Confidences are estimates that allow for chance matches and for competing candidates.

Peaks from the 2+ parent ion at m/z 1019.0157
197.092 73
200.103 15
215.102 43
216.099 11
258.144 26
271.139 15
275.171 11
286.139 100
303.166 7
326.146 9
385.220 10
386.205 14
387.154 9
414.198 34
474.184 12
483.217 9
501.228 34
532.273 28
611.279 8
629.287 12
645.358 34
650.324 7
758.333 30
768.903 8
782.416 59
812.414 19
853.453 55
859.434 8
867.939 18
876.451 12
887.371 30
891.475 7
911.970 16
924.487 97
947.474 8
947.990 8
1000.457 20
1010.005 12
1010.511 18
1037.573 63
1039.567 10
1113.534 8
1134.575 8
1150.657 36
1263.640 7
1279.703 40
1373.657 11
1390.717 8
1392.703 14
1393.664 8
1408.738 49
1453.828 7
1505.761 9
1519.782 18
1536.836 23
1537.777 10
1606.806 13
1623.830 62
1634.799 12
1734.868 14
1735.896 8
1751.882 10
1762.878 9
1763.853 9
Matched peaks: 197.092 (b2-H2O); 200.103 (internal-AQ); 215.102 (b2); 216.099 (internal-QS); 258.144 (a3); 271.139 (internal-AAQ); 275.171 (y2); 286.139 (b3); 385.220 (y3-H2O); 386.205 (y3-NH3); 387.154 (internal-QEE); 414.198 (b4); 474.184 (internal-SQEE); 483.217 (b5-H2O); 501.228 (b5); 532.273 (y4); 611.279 (b6-H2O); 629.287 (b6); 645.358 (y5); 758.333 (b7); 768.903 (y13++); 782.416 (y6); 812.414 (y14++); 853.453 (y7); 867.939 (y15-NH3++); 876.451 (y15++); 887.371 (b8); 911.970 (y16++); 924.487 (y8); 947.474 (y17++); 1000.457 (b9); 1010.005 (parent-H2O++); 1010.511 (parent-NH3++); 1037.573 (y9); 1113.534 (b10); 1150.657 (y10); 1279.703 (y11); 1390.717 (y12-H2O); 1408.738 (y12); 1505.761 (b14); 1519.782 (y13-NH3); 1606.806 (y14-NH3); 1623.830 (y14); 1634.799 (b15); 1734.868 (y15-NH3); 1751.882 (y15); 1762.878 (b16)
Sequence: (ac)-TAAQSQEELLAAHLEQQK (prob. 0.99)
Monoisotopic mass: 2036.0174 Da
Error: -0.3 ppm
Share of listed intensity explained: 88%
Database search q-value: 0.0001
Measured neutral mass: 2036.017 Da

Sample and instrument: The sample was taken from Nicotiana benthamiana. Sample details: material: leaf; treatment: biotin labelling; extract: streptavidin enrichment of biotinylated proteins. Protease: trypsin. Spectra from Q Exactive, fragmentation method HCD.